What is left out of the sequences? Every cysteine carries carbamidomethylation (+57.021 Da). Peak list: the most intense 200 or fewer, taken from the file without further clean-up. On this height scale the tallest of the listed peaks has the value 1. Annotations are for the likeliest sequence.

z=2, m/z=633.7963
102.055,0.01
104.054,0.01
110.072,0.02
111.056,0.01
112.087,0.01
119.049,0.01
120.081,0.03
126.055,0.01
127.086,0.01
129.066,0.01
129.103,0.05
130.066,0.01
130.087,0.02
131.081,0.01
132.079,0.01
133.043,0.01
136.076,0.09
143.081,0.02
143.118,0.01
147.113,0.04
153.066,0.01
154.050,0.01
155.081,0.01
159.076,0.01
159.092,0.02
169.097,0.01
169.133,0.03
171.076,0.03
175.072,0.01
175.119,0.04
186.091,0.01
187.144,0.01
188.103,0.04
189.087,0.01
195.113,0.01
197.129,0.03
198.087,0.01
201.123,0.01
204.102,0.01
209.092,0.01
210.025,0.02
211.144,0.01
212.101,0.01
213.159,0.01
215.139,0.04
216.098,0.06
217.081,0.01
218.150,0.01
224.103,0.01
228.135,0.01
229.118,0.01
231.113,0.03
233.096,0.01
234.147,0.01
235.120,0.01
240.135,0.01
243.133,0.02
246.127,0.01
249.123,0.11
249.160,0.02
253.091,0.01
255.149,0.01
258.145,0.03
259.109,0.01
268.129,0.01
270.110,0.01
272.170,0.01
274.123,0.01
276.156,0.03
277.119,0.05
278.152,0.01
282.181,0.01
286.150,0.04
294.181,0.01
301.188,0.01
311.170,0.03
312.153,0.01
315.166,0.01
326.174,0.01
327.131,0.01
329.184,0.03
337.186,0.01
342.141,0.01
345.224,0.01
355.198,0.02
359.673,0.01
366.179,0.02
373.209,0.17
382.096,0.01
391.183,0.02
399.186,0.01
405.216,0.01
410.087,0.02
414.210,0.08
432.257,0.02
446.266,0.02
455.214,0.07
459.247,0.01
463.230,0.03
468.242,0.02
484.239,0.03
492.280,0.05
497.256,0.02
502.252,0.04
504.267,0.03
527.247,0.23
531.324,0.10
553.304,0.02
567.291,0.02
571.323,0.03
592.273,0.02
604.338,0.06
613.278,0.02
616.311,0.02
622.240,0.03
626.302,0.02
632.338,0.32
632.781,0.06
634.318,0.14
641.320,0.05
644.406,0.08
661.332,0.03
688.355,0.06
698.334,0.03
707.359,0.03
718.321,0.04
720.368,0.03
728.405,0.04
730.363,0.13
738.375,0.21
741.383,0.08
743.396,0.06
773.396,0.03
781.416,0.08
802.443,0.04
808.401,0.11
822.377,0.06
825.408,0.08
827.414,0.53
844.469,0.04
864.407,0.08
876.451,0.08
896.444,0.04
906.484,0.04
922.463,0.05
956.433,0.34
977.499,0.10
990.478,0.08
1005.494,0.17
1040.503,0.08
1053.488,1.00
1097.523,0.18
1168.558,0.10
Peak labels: a1 102.06, immonium F 120.08, y1-H2O 129.10, y1-NH3 130.09, immonium Y 136.08, y1 147.11, a2 249.12, y2-H2O 258.15, b2-H2O 259.11, y2 276.16, b2 277.12, internal-PVE 326.17, y3-H2O 355.20, y3 373.21, y7^2+ 414.21, internal-PVEE 455.21, y4-H2O 484.24, y4 502.25, y6 730.36, y7 827.41, y8 990.48
Candidate: EFYPVEEPEK
Match confidence: confident
Alternative assignments: -
Chemical formula: C59H83N11O20
Mass error: -2.8 ppm
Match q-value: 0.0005
From protein: 2-oxoglutarate dehydrogenase, mitochondrial (PPAR00522_LOCUS21743, A0A7S0YTI5)
Order taken from the database: E1-F2, V5-E6

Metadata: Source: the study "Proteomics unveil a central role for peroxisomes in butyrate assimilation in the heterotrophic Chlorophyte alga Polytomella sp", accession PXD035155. This one is from Polytomella sp. SAG 198.80. enzyme=trypsin. Which instrument? Q Exactive HF.